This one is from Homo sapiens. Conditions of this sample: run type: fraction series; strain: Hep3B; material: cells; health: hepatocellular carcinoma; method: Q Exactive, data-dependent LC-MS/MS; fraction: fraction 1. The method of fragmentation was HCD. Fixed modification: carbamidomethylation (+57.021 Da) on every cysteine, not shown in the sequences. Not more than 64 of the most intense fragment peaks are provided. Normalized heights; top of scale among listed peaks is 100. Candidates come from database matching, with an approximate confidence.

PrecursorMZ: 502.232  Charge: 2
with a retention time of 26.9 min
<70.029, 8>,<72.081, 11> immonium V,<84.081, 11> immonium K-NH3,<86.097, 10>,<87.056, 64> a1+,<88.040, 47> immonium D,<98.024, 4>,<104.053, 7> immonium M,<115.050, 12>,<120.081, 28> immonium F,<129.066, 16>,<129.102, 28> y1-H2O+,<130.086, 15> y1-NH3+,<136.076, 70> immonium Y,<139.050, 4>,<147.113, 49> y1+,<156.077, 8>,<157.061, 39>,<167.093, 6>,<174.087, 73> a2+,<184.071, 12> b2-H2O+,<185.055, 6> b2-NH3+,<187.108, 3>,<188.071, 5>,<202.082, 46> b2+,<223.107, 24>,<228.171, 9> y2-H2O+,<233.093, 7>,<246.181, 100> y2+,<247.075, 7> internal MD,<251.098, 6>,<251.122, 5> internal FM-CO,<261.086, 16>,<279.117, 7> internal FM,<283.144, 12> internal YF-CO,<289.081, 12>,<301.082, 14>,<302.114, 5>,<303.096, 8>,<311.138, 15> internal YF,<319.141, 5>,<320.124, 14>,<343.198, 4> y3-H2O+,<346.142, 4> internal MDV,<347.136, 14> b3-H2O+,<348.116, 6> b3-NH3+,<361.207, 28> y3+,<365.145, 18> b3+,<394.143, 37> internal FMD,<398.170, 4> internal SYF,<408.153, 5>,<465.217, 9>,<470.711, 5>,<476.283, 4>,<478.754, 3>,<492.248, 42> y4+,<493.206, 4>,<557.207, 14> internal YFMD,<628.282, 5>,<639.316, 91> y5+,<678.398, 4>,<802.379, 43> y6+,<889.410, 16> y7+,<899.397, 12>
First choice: NSYFMDVK (confidence 99%)
PTMs: none
Chemical formula: C45H66N10O14S
Bond coverage: 7 of 7
Measured neutral mass: 1002.449 Da
Stretches of unproven order: none